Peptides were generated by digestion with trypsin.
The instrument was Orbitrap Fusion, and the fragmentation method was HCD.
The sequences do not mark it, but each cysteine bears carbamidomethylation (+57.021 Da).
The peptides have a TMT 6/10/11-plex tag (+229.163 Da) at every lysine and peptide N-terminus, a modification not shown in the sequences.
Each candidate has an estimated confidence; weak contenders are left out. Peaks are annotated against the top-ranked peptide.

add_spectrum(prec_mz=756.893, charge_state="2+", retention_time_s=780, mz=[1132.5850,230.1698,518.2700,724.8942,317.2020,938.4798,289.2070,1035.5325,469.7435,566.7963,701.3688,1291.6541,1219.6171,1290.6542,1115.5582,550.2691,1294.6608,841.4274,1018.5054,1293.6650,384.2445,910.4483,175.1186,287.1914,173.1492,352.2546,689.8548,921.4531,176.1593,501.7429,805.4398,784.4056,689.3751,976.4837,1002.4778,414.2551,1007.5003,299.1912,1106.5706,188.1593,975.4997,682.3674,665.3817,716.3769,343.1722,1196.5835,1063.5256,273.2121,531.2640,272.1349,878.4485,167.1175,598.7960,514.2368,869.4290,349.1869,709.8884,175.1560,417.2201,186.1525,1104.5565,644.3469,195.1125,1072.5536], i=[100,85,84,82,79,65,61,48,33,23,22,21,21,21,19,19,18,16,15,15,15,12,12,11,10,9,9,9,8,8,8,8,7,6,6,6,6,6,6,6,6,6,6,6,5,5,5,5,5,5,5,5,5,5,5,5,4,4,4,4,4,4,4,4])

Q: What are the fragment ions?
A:
  1132.5850 y11-CH4SO
  230.1698 cleaved tag
  518.2700 y10-CH4SO++
  724.8942 prec-CH4SO++
  317.2020 b1
  938.4798 y9-CH4SO
  289.2070 a1
  1035.5325 y10-CH4SO
  469.7435 y9-CH4SO++
  566.7963 y11-CH4SO++
  701.3688 y6
  550.2691 y10++
  841.4274 y8-CH4SO
  175.1186 y1
  501.7429 y9++
  805.4398 b7-CH4SO
  784.4056 y7-CH4SO
  1002.4778 y9
  414.2551 b2
  665.3817 b5
  1196.5835 y11
  531.2640 y4
  272.1349 y2-NH3
  598.7960 y11++
  514.2368 y4-NH3
  349.1869 int PPPG
  417.2201 y3
  644.3469 y5

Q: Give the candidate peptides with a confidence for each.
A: SPPPGM(+15.99)GLNQNR
Certainty: 0.99

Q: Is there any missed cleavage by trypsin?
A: It has none.

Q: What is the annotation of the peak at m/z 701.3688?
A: What appears at m/z 701.3688 is y6, namely the last 6 residues (GLNQNR), charge 1+.

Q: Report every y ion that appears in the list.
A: y1, y3, y4, y5, y6, y9, y10 and y11.

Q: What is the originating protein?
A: Splicing factor proline and glutamine rich (Sfpq, A0ABZ3NND6), residues 54 to 65.